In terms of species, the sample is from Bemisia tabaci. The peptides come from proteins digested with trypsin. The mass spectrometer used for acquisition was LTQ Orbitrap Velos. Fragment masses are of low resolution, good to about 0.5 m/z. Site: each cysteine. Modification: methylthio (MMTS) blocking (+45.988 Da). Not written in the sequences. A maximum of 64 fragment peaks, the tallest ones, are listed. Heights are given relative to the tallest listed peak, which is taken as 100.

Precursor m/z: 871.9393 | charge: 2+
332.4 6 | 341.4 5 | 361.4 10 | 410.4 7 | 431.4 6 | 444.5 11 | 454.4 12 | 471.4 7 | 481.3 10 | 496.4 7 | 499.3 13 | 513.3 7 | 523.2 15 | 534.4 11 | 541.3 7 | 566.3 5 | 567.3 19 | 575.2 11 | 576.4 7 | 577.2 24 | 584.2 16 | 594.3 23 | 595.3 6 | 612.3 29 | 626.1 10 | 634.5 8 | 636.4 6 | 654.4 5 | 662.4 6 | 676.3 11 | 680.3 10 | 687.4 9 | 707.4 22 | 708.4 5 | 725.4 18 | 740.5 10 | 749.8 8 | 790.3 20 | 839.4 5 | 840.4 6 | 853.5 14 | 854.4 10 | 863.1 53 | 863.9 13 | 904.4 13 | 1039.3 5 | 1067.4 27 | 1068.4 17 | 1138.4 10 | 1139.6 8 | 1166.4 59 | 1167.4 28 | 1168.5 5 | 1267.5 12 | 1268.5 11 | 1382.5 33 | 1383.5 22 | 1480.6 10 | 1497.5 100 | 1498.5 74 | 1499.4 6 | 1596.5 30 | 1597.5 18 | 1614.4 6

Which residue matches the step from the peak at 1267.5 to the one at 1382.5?
gap=115.0; residue=aspartate (D); residue mass=115.0

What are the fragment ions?
577.2 → y5
676.3 → y6 +V
839.4 → y7 +Y
541.3 → y9++ +QN
575.2 → b5
662.4 → b6 +S
790.3 → b7 +Q
904.4 → b8 +N
1067.4 → b9 +Y
534.4 → b9++
1166.4 → b10 +V
1267.5 → b11 +T
1382.5 → b12 +D
1497.5 → b13 +D
1596.5 → b14 +V
1480.6 → b13-NH3
1039.3 → a9
863.1 → precursor-H2O++
1068.4 → b9 iso1
1167.4 → b10 iso1
1268.5 → b11 iso1
1383.5 → b12 iso1
1498.5 → b13 iso1
1597.5 → b14 iso1

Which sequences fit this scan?
RLGFTSQNYVTDDVK
How sure: 99%

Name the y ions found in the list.
y5, y6, y7 and y9.

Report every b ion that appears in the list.
b5, b6, b7, b8, b9, b10, b11, b12, b13 and b14.

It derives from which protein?
Myosin tail domain-containing protein (BEMITA_LOCUS10627, A0A9P0ADE7), residues 225 to 239.

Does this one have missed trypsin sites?
The missed-cleavage count is 1, with no cut after R1.